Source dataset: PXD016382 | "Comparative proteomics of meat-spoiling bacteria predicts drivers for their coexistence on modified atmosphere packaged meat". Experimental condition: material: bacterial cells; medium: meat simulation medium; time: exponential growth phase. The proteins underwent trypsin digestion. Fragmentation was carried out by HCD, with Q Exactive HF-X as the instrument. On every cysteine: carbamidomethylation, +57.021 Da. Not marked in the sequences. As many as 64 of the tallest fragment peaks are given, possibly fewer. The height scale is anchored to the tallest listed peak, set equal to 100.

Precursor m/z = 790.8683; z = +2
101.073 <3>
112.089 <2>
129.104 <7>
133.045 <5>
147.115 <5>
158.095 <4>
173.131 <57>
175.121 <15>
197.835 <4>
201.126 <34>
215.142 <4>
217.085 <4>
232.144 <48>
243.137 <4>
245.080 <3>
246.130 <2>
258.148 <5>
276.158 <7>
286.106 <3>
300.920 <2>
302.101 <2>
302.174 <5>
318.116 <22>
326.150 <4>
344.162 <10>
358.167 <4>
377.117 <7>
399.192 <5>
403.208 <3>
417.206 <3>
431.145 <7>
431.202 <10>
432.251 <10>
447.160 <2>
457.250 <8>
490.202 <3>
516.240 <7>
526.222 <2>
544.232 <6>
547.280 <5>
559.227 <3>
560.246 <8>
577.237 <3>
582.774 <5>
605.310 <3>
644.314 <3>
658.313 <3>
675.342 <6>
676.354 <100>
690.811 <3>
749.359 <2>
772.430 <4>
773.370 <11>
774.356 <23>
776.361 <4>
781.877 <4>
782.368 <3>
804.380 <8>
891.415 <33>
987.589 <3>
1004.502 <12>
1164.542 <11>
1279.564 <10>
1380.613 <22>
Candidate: TVTDCLSEQDGVEK [99%]
PTMs: only the fixed ones
Monoisotopic mass: 1579.7036 Da
Error: +11.7 ppm
Explained intensity: 45%
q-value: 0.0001
Residues whose order the peaks leave open: T1-V2, G11-V12
Identified fragments:
* 101.073 = immonium Q
* 129.104 = y1-H2O
* 133.045 = immonium C(cam)
* 147.115 = y1
* 173.131 = a2
* 201.126 = b2
* 217.085 = TD internal
* 258.148 = y2-H2O
* 276.158 = y2
* 302.174 = b3
* 377.117 = TDC internal
* 399.192 = b4-H2O
* 417.206 = b4
* 432.251 = y4
* 490.202 = TDCL internal
* 547.280 = y5
* 559.227 = b5-H2O
* 577.237 = b5
* 582.774 = y10++
* 658.313 = y6-NH3
* 675.342 = y6
* 690.811 = y12++
* 804.380 = y7
* 891.415 = y8
* 1004.502 = y9
* 1164.542 = y10
* 1279.564 = y11
* 1380.613 = y12